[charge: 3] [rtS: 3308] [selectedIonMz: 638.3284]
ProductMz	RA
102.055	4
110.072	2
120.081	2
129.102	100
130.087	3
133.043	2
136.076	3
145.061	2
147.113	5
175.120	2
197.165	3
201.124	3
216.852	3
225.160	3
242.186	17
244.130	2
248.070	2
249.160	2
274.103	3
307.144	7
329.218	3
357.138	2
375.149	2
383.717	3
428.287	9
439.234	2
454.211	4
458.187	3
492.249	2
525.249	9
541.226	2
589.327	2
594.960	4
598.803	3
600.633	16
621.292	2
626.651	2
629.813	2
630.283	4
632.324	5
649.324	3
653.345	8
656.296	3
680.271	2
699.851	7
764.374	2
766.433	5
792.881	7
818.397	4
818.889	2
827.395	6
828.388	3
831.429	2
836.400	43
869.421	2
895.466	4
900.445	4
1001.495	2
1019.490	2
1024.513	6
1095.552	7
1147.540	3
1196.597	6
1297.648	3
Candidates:
1. LKSGETTTAEEIKAFC[+57.0215]K (prob. 99%)
Chemical formula: C82H137N21O29S
Theoretical neutral mass: 1911.9612 Da
Precursor error: +1.1 ppm
Matched intensity: 81%
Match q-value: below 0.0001
Source protein: Medium-chain acyl-CoA ligase ACSF2, mitochondrial (Acsf2, Q8VCW8)
Peaks accounted for: 147.113 y1; 307.144 y2; 454.211 y3; 525.249 y4; 653.345 y5; 766.433 y6; 383.717 y6^2; 895.466 y7; 1024.513 y8; 1095.552 y9; 1196.597 y10; 598.803 y10^2; 1297.648 y11; 649.324 y11^2; 699.851 y12^2; 764.374 y13^2; 792.881 y14^2; 836.400 y15^2; 900.445 y16^2; 600.633 y16^3; 242.186 b2; 329.218 b3; 1147.540 b11; 129.102 y1-H2O; 130.087 y1-NH3; 439.234 y7-H2O^2; 827.395 y15-H2O^2; 225.160 b2-NH3; 632.324 p-H2O^3; 145.061 int(SG); 274.103 int(SGE); 375.149 int(SGET); 102.055 E immonium; 120.081 F immonium; 133.043 C(cam) immonium

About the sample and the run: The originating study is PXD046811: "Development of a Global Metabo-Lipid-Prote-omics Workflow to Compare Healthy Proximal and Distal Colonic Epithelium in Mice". Sample: Mus musculus. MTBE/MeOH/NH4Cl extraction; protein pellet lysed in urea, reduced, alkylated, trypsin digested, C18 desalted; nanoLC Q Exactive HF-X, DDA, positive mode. The sample: genotype: wild type; health: healthy. The digesting enzyme was trypsin. Recorded with HCD fragmentation (instrument: Q Exactive HF-X).